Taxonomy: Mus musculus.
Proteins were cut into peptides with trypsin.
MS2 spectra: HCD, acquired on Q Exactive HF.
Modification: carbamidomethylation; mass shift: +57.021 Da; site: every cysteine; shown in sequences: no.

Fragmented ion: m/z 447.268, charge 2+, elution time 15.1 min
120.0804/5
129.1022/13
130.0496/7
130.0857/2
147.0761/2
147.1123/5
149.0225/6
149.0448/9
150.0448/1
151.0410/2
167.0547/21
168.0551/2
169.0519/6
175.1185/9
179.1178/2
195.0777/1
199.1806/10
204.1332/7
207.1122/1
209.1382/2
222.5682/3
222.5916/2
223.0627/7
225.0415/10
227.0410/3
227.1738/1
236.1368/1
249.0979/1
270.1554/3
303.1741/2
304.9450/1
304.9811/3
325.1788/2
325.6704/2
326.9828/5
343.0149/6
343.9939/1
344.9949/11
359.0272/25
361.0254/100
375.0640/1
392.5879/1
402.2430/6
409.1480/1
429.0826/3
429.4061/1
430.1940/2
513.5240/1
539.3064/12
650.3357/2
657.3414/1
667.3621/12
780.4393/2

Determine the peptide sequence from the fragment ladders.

A neutral mass of 892.521 Da follows from the precursor at m/z 447.268 with charge 2+.

The y series goes from the C-terminus, and its starting value is water plus a proton (19.018):
y1 175.1185: +156.1007 = R
y2 303.1741: +128.0556 = Q
y3 402.2430: +99.0689 = V
y4 539.3064: +137.0634 = H
y5 667.3621: +128.0557 = Q
y6 780.4393: +113.0772 = L/I
Remaining mass between the last y ion and MH+: 113.09 = L/I

The match is the peptide ILQHVQR. Its calculated mass is 892.524 Da. Caveat: nothing in these steps tells L from I.

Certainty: 99%
Identified fragments:
* 175.1185 = y1
* 303.1741 = y2
* 402.2430 = y3
* 539.3064 = y4
* 270.1554 = y4++
* 667.3621 = y5
* 780.4393 = y6
* 227.1738 = b2
* 650.3357 = y5-NH3
* 325.6704 = y5-NH3++
* 199.1806 = a2